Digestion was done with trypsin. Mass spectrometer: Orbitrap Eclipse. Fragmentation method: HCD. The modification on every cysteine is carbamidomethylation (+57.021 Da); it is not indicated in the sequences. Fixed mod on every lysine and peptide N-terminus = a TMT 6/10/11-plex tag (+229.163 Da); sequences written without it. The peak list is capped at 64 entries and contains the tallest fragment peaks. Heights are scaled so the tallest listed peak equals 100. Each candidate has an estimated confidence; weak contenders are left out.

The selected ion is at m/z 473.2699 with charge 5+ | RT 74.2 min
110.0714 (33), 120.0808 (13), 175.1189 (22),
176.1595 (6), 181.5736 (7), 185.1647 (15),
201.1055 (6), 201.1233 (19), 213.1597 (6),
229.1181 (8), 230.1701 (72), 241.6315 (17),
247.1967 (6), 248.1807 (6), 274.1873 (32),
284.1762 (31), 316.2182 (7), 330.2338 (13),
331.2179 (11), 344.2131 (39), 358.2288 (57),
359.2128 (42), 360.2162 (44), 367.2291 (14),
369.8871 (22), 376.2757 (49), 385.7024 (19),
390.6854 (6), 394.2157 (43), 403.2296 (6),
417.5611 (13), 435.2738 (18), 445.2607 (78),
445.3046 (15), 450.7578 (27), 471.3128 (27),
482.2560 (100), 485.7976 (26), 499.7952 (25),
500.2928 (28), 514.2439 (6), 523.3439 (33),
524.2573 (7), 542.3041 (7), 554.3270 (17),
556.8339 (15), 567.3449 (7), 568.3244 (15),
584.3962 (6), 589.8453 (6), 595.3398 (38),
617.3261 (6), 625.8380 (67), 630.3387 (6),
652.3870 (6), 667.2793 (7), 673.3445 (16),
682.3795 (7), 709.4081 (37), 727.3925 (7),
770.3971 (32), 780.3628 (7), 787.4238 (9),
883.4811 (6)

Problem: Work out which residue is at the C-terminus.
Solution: The residue is arginine (R).

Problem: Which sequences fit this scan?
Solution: QILEREHDLVLPMREVR (0.99)

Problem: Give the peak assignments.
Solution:
110.0714	imm H
175.1189	y1
230.1701	intact tag
274.1873	y2
330.2338	a1
358.2288	b1
385.7024	y6-NH3²⁺
394.2157	y6²⁺
403.2296	y3
417.5611	b8³⁺
435.2738	b5²⁺
450.7578	y7²⁺
471.3128	b2
499.7952	b6²⁺
500.2928	y8²⁺
514.2439	int. PMRE
542.3041	y4-NH3
556.8339	y9²⁺
568.3244	b7²⁺
584.3962	b3
617.3261	b8-NH3²⁺
625.8380	b8²⁺
673.3445	y5-NH3
682.3795	b9²⁺
770.3971	y6-NH3
787.4238	y6
883.4811	y7-NH3

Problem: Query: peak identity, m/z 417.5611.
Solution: m/z 417.5611 represents b8³⁺, namely the first 8 residues (QILEREHD), charge 3+.

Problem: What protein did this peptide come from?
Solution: Fatty acid synthase (Fasn, P19096), residues 2158 to 2174.

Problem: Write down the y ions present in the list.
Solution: y1, y2, y3, y6, y7, y8 and y9.